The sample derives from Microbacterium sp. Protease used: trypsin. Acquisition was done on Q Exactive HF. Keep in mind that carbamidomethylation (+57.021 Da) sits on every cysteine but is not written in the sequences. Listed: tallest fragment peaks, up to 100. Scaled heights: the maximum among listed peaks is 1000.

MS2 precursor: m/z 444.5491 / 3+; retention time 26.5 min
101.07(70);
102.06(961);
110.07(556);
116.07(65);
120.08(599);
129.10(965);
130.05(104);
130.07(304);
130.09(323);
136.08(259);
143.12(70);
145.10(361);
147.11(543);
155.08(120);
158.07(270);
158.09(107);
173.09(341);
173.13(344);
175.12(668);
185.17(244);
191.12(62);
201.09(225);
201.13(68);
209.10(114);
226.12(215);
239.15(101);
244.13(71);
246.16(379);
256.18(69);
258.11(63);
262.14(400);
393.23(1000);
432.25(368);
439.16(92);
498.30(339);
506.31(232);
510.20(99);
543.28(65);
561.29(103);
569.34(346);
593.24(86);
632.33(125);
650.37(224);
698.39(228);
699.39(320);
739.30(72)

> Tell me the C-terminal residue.
It is arginine (R).

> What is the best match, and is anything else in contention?
TAAHDDAGSLFAR, probability 0.99

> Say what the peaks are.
[(393.23, "y3"), (175.12, "y1"), (120.08, "Imm-F"), (110.07, "Imm-H"), (246.16, "y2"), (145.10, "a2"), (173.09, "b2"), (506.31, "y4"), (650.37, "y6"), (226.12, "b3-H2O"), (155.08, "b2-H2O"), (158.09, "y1-NH3"), (439.16, "internal-AHDD"), (593.24, "b6-H2O"), (739.30, "b8"), (244.13, "b3")]
Apparently also in the isolation window: VRLEAEAEGLDK (3+), giving y1 147.11, b2 256.18, y2 262.14, y4 432.25, b4 498.30, y5 561.29, b5 569.34, y6 632.33, b6 698.39